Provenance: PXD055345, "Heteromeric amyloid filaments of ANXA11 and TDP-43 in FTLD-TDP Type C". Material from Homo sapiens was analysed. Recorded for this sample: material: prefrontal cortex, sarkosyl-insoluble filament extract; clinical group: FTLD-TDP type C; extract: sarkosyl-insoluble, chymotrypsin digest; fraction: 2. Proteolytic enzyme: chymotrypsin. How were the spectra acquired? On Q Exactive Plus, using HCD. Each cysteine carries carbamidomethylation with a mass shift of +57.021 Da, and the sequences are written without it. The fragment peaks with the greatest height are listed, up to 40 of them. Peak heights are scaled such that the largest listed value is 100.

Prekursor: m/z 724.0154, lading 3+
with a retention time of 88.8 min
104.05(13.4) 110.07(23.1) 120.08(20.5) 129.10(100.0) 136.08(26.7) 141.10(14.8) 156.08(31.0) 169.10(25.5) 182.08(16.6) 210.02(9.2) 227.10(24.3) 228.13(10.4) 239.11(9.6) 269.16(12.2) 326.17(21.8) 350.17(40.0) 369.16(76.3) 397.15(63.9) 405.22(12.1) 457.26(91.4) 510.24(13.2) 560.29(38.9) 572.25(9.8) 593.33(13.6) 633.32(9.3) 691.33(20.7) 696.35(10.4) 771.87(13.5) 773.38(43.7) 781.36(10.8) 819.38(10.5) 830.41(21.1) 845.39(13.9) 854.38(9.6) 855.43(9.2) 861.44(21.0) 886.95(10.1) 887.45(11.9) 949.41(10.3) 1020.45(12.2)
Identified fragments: 182.08 y1, 350.17 y3, 239.11 b2, 819.38 b7, 854.38 b15^2, 633.32 y6-CH4SO, 771.87 b14-H2O^2, 845.39 b15-H2O^2, 104.05 imm M, 110.07 imm H, 136.08 imm Y
Call: THGCILHPELTVDSM(+15.99)IPAY
Conf.: 0.90
Other possibilities: none found
Modified residues: oxidation on M15
Elemental formula: C95H148N24O30S2
Theoretical neutral mass: 2169.0235 Da
Precursor mass error: +0.4 ppm
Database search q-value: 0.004
Source protein: Ganglioside-induced differentiation-associated protein 1 (GDAP1, Q8TB36)
Position in protein: 137-155